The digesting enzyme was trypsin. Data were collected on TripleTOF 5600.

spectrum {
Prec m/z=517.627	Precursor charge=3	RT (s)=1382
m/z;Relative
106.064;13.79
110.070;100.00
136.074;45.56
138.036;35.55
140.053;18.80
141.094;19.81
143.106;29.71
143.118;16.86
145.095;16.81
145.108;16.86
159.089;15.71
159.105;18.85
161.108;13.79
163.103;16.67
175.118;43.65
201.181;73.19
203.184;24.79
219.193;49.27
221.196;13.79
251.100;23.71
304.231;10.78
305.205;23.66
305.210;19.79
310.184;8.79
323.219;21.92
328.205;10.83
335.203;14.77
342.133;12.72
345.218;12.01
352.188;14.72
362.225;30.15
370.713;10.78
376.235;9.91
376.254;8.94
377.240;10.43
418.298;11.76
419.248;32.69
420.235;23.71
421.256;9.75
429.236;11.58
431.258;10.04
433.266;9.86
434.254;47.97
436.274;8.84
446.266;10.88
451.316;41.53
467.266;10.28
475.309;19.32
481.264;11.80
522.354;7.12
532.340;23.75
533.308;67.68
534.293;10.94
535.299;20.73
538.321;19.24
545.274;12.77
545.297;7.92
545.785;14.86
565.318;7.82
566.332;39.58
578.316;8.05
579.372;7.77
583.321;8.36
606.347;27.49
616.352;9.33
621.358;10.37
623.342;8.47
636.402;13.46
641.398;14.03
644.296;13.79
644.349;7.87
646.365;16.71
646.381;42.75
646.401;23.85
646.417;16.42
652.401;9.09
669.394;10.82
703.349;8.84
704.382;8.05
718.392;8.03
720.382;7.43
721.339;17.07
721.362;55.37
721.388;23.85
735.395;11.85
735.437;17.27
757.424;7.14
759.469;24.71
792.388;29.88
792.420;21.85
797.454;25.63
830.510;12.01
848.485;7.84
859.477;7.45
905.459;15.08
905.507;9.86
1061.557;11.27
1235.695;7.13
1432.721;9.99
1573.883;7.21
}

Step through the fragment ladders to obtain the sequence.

The 3+ precursor ion, m/z 517.627, has neutral mass 1549.859 Da.

Stepping through the y ions from the C-terminus, beginning from water plus a proton (19.018):
y1 175.118: +156.100 = R
y3 345.218: +170.100 = a mass that would fit A + V, or G + L/I
y4 446.266: +101.048 = T
y5 533.308: +87.042 = S
y6 646.381: +113.073 = L/I
y7 759.469: +113.088 = L/I
y8 830.510: +71.041 = A
Last y ion to whole peptide (MH+): 720.36 = an unresolved gap

We read the b series from the N-terminus, starting from a proton (1.007):
b1 434.254: +433.247 = E with the terminal +304.21
b2 535.299: +101.045 = T
b3 606.347: +71.048 = A
b4 721.362: +115.015 = D

The steps fix [iTRAQ8plex]-ETADALLST[170.100 Da]R, where a mass stands for residues that they leave open. Read L as L or I.

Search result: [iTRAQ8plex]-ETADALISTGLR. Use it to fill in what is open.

The gap of 170.100 is GL, calculated 170.106.
Its calculated mass is 1549.862 Da, and the precursor gives 1549.859.

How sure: very high
Peak annotations: 175.118 = y1+ | 305.210 = cleaved tag | 345.218 = y3+ | 429.236 = y4-NH3+ | 434.254 = b1+ | 446.266 = y4+ | 533.308 = y5+ | 535.299 = b2+ | 606.347 = b3+ | 646.381 = y6+ | 703.349 = b4-H2O+ | 721.362 = b4+ | 759.469 = y7+ | 792.420 = b5+ | 830.510 = y8+